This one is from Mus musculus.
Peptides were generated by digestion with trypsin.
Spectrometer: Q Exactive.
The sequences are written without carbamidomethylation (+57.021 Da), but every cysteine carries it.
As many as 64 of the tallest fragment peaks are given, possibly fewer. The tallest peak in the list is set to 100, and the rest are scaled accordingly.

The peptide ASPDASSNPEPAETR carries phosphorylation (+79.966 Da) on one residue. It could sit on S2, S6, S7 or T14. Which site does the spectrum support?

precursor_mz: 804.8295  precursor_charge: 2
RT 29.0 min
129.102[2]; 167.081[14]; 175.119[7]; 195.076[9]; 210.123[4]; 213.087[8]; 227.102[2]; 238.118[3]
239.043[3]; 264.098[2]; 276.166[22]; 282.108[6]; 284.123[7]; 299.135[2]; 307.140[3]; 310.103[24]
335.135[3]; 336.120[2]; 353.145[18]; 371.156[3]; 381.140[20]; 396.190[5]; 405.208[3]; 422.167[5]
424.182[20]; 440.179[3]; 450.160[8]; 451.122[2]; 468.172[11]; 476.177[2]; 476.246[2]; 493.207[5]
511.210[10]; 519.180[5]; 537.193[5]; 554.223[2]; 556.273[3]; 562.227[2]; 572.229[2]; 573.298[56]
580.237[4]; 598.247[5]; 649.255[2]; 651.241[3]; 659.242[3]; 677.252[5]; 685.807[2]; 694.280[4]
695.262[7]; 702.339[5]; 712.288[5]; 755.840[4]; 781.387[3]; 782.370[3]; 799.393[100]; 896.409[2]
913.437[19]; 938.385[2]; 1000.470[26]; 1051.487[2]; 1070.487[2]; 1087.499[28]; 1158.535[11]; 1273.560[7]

Judged by y_10 at 1087.499, y_11 at 1158.535 and y_12 at 1273.560, the fit is to S2 and not to S6. The evidence from y_9 at 1000.470, y_10 at 1087.499 and y_11 at 1158.535 fits S2 and not S7. Looking at y_5 at 573.298, y_7 at 799.393 and y_10 at 1087.499, the match is with S2, not with T14. Assigned site S2: AS(+79.97)PDASSNPEPAETR.

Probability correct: 99%
Peak labels: 799.39 is y_7 | 573.30 is y_5 | 1087.50 is y_10 | 1000.47 is y_9 | 276.17 is y_2 | 424.18 is b_5-H3PO4 | 913.44 is y_8 | 353.15 is b_4-H3PO4 | 1158.54 is y_11 | 511.21 is b_6-H3PO4 | 213.09 is int PD | 284.12 is int PDA | 1273.56 is y_12 | 175.12 is y_1 | 712.29 is b_8-H3PO4 | 702.34 is y_6 | 598.25 is b_7-H3PO4 | 755.84 is prec-H3PO4^2 | 371.16 is int PDAS | 405.21 is y_3 | 556.27 is y_5-NH3 | 781.39 is y_7-H2O | 238.12 is b_3-H3PO4 | 239.04 is b_2 | 782.37 is y_7-NH3 | 451.12 is b_4 | 938.39 is b_10-H3PO4 | 299.14 is int SNP | 685.81 is y_13^2 | 896.41 is y_8-NH3 | 476.25 is y_4 | 572.23 is int PDASSN | 227.10 is int PE